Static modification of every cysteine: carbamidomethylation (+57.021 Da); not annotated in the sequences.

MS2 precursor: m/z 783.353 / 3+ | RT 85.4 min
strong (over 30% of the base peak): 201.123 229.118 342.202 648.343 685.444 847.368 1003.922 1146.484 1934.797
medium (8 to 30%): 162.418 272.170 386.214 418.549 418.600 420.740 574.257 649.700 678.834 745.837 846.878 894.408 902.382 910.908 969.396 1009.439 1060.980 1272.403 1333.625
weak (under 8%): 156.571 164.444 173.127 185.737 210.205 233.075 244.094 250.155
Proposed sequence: DLLADQSDSASVHDMDYVNPR
Conf.: 0.99
Monoisotopic mass: 2347.0387 Da
Share of listed intensity explained: 57%
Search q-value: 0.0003
Neutral mass: 2347.037 Da
Order taken from the database: D1-L2, A4-D5, S7-D8, S9-V12, M15-D16, Y17-V18, P20-R21
Assigned peaks:
y9	1146.484
b2	229.118
y18++	1003.922
a2	201.123
b3	342.202
y5	648.343
y8	1009.439
y13++	745.837
y16++	910.908
y16-NH3++	902.382
y15++	846.878
y7	894.408
y3	386.214
y2	272.170
int(DQ)	244.094

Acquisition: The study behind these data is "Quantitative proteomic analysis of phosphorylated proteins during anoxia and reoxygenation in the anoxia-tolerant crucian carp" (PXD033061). Sample from Carassius carassius. Sample details: material: brain; extract: phosphopeptides (TiO2 enrichment). The sample was digested using trypsin. Note that the instrument was Q Exactive.